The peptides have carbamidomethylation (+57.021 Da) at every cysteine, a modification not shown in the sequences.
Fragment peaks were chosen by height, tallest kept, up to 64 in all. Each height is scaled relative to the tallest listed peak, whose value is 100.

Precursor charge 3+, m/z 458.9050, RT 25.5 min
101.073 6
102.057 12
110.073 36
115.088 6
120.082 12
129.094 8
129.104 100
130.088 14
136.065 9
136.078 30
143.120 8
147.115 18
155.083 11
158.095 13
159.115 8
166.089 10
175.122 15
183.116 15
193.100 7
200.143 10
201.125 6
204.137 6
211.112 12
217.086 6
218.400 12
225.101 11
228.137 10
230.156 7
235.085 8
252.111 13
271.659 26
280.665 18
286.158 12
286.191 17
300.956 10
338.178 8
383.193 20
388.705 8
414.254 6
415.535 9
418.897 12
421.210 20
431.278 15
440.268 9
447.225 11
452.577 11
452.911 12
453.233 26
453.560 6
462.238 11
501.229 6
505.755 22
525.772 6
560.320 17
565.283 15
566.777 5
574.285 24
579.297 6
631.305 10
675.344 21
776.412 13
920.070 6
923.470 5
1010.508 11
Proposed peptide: LNHSFTDEQRK
Estimated confidence: near certain, 99%
PTMs: none
Chemical formula: C58H91N19O20
Error: +17.7 ppm
Matched intensity: 62%
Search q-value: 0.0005
Protein match: Coproporphyrin III ferrochelatase (hemH, A0A2X0R689)
Peptide ends: one end was not made by the enzyme
Ions assigned:
101.073 6 Imm-Q
102.057 12 Imm-E
110.073 36 Imm-H
115.088 6 unknown
120.082 12 Imm-F
129.094 8 unknown
129.104 100 y1-18
130.088 14 y1-17
136.065 9 unknown
136.078 30 unknown
143.120 8 unknown
147.115 18 y1
155.083 11 unknown
158.095 13 unknown
159.115 8 unknown
166.089 10 unknown
175.122 15 unknown
183.116 15 unknown
193.100 7 unknown
200.143 10 a2
201.125 6 unknown
204.137 6 unknown
211.112 12 b2-17
217.086 6 int. TD
218.400 12 unknown
225.101 11 int. HS
228.137 10 b2
230.156 7 unknown
235.085 8 unknown
252.111 13 int. NH
271.659 26 y4-18^2
280.665 18 y4^2
286.158 12 unknown
286.191 17 y2-17
300.956 10 unknown
338.178 8 y5^2
383.193 20 y9^3
388.705 8 y6^2
414.254 6 y3-17
415.535 9 unknown
418.897 12 unknown
421.210 20 y10^3
431.278 15 y3
440.268 9 unknown
447.225 11 unknown
452.577 11 unknown
452.911 12 unknown
453.233 26 y7-18^2
453.560 6 unknown
462.238 11 y7^2
501.229 6 unknown
505.755 22 y8^2
525.772 6 unknown
560.320 17 y4
565.283 15 y9-18^2
566.777 5 unknown
574.285 24 y9^2
579.297 6 unknown
631.305 10 y10^2
675.344 21 unknown
776.412 13 unknown
920.070 6 unknown
923.470 5 y7
1010.508 11 y8

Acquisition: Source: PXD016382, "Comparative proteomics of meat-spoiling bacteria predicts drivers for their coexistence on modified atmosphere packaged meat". Recorded for this sample: material: bacterial cells; medium: meat simulation medium; time: exponential growth phase. Digested with trypsin. Precursors were fragmented using HCD; instrument: Q Exactive HF-X.